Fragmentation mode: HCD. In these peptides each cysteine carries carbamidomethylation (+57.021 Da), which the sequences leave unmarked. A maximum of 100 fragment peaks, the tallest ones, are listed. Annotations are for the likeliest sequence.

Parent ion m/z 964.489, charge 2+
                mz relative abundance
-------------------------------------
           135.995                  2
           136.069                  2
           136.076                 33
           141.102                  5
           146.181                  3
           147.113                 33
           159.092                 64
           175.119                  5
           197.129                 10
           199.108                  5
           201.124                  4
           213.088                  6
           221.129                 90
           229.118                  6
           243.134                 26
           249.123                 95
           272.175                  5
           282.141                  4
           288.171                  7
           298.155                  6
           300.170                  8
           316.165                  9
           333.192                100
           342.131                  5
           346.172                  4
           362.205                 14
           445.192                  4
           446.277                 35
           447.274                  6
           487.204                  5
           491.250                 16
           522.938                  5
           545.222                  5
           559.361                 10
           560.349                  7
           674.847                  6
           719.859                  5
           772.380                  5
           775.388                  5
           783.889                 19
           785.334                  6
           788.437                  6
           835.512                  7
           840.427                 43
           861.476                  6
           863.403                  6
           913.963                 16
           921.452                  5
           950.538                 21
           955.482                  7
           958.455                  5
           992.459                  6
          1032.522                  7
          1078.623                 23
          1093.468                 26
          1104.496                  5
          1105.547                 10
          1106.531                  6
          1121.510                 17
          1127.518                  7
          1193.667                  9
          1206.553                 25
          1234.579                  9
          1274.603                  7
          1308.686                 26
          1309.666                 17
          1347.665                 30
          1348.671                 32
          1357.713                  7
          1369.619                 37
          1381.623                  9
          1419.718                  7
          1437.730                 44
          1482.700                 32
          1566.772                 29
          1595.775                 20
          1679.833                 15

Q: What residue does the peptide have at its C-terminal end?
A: It is lysine (K).

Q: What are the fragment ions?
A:
147.113,y1 +K
333.192,y2 +W
446.277,y3 +L
559.361,y4 +I
835.512,y6 +LY
950.538,y7 +D
1078.623,y8 +K
1193.667,y9 +D
1308.686,y10 +D
1437.730,y11 +E
1566.772,y12 +E
783.889,y12^2
840.427,y13^2 +L
913.963,y14^2 +F
249.123,b2 +TF
362.205,b3 +L
491.250,b4 +E
1093.468,b9
1206.553,b10 +L
1369.619,b11 +Y
1482.700,b12 +I
1595.775,b13 +L
316.165,y2-NH3
1419.718,y11-H2O
221.129,a2
955.482,prec-H2O^2
201.124,internal DL-CO
229.118,internal DL
243.134,internal LE
272.175,internal LW-CO
300.170,internal LW
487.204,internal LEED
136.076,imm. Y
159.092,imm. W

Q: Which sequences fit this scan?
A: TFLEEDDKDLYILWK
Confidence: 0.99

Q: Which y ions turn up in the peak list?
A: y1, y2, y3, y4, y6, y7, y8, y9, y10, y11, y12, y13 and y14.

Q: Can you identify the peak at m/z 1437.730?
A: The peak at m/z 1437.730 is assigned to y11, which represents the last 11 residues (EDDKDLYILWK), charge 1+.